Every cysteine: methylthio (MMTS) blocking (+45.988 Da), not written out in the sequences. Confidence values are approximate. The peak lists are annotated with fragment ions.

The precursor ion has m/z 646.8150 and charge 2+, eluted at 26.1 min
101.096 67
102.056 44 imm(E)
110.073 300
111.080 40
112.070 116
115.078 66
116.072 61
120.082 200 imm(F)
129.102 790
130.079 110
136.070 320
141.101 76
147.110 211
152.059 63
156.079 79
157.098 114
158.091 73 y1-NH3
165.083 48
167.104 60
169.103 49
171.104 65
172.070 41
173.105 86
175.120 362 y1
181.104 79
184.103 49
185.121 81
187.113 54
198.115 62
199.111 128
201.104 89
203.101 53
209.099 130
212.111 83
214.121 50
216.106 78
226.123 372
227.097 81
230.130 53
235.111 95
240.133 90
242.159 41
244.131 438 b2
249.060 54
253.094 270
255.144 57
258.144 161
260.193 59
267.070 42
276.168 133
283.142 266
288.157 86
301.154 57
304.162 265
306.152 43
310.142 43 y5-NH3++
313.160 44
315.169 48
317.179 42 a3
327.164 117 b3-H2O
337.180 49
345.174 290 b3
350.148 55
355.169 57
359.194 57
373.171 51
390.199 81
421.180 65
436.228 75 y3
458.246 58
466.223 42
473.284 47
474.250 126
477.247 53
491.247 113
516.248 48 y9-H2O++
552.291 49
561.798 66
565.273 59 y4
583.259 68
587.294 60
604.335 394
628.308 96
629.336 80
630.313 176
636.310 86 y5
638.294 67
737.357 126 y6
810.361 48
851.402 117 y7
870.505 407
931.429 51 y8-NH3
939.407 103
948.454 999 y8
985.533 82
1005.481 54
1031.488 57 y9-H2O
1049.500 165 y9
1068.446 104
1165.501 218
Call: DKTPNTAENFR
Confidence in the match: very high
Chemical formula: C54H85N17O20 | Bond coverage: 8 of 10 | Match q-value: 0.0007 | Organism: Solanum tuberosum | Order taken from the database: D1-K2, N9-F10

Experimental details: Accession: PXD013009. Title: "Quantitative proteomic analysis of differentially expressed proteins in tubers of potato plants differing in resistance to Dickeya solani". Organism: Solanum tuberosum. Lyophilized tuber tissue solubilized in ammonium bicarbonate/SDS, acetone precipitated, Lys-C and trypsin digested; nanoACQUITY BEH C18 nano-LC (5-35% acetonitrile, 180 min) coupled to Q Exactive, data-dependent MS/MS. The sample: material: tuber tissue. Proteins were digested with trypsin. MS/MS acquired on Q Exactive.